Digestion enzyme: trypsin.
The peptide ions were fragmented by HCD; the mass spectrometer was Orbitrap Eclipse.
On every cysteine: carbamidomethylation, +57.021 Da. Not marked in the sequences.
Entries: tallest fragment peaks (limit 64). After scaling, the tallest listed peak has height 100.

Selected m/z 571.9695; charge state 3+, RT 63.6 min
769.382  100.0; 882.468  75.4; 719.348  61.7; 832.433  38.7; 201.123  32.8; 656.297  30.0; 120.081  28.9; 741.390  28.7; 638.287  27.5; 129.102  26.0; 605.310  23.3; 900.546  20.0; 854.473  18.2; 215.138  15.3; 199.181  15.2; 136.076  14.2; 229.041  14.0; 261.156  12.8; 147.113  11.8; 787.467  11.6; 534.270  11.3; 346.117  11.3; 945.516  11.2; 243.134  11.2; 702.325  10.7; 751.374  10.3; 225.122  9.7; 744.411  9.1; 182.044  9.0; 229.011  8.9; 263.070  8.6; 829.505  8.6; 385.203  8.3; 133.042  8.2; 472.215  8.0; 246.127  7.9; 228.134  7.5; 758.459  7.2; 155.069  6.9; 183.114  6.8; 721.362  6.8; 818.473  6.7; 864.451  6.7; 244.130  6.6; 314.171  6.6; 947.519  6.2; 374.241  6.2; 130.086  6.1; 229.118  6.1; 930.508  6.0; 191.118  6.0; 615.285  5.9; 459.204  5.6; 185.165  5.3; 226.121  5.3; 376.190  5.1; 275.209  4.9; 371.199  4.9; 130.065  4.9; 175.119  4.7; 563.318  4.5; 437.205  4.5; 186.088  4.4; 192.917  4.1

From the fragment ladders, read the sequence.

With a charge of 3+, the precursor at m/z 571.9695 amounts to 1712.887 Da as a neutral molecule.

Beginning at water plus a proton (19.018), read the y ions from the C-terminus:
y1 147.113: +128.095 = K
y2 261.156: +114.043 = N
y3 374.241: +113.085 = L/I
y4 534.270: +160.029 = C(+57.02)
y5 605.310: +71.040 = A
y6 719.348: +114.038 = N
y7 832.433: +113.085 = L/I
y8 945.516: +113.083 = L/I
Remaining mass between the last y ion and MH+: 768.38 = an unread stretch

b series, read from the N-terminus, starting from a proton (1.007):
b(n) 472.215: +471.208 = an unread stretch
b(n) 656.297: +184.082 = possibly P + S (order not shown)
b(n) 769.382: +113.085 = L/I
b(n) 882.468: +113.086 = L/I

That gives {471.208}{184.082}LLLNACLNK; these steps do not settle the rest. I and L are not distinguished.

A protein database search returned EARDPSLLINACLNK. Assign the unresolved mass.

Gap 471.208 -> EARD (471.208)
Gap 184.082 -> PS (184.085)
The whole peptide comes to 1712.888 Da, against 1712.887 measured.

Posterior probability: 99%
Fragment annotation: y(1) +K = 147.113; y(2) +N = 261.156; y(3) +L = 374.241; y(4) +C = 534.270; y(5) +A = 605.310; y(6) +N = 719.348; y(7) +I = 832.433; y(8) +L = 945.516; b(4) = 472.215; b(6) +PS = 656.297; b(7) +L = 769.382; b(8) +L = 882.468; y(1)-H2O = 129.102; y(1)-NH3 = 130.086; y(2)-NH3 = 244.130; y(6)-NH3 = 702.325; b(6)-H2O = 638.287; b(7)-H2O = 751.374; b(7)-H2O^2 = 376.190; b(8)-H2O = 864.451; a(7) = 741.390; a(8) = 854.473; int(SL-H2O) = 183.114; int(NA) = 186.088; int(SL) = 201.123; int(IN) = 228.134; int(NAC) = 346.117; int(INAC) = 459.204; imm C(cam) = 133.042